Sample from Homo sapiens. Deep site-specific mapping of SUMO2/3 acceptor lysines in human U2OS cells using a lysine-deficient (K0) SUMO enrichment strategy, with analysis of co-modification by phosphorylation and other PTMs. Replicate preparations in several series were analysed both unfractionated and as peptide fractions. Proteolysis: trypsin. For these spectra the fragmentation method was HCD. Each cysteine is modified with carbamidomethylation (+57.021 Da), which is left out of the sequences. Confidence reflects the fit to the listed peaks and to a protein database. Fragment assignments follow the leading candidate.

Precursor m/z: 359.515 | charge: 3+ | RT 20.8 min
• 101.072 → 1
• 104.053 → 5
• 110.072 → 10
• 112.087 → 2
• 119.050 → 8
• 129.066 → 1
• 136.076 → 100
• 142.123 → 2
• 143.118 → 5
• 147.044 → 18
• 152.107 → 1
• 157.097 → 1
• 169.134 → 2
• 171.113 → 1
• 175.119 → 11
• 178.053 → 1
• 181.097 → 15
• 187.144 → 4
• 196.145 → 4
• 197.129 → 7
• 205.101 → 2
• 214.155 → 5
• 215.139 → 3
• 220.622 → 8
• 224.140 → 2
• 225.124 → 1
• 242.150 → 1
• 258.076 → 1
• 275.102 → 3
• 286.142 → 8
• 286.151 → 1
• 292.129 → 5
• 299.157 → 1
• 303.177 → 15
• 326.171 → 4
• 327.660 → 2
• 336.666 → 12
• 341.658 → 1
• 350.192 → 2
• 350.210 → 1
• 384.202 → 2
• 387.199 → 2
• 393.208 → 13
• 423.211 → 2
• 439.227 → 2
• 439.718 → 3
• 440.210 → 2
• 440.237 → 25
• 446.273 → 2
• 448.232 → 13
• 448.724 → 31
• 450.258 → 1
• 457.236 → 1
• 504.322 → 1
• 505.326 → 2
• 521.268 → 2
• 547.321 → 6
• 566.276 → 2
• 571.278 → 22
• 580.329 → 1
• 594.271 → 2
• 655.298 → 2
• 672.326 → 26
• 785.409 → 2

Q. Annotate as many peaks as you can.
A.
m/z 101.072: imm Q
m/z 104.053: imm M
m/z 110.072: imm H
m/z 112.087: imm R-17
m/z 136.076: imm Y
m/z 175.119: y1
m/z 187.144: int. LT-28
m/z 197.129: int. LT-18
m/z 214.155: int. QL-28
m/z 215.139: int. LT
m/z 220.622: y3^2
m/z 242.150: int. QL
m/z 275.102: b2-17
m/z 286.142: y4^2
m/z 286.151: y2-17
m/z 292.129: b2
m/z 303.177: y2
m/z 327.660: y5-18^2
m/z 336.666: y5^2
m/z 384.202: y6-18^2
m/z 387.199: b3-18
m/z 393.208: y6^2
m/z 423.211: y3-17
m/z 440.237: y3
m/z 448.232: y7-18^2
m/z 448.724: y7-17^2
m/z 457.236: y7^2
m/z 571.278: y4
m/z 655.298: y5-17
m/z 672.326: y5
m/z 785.409: y6

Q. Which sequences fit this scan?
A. {"YQLTMHQR": "99%"}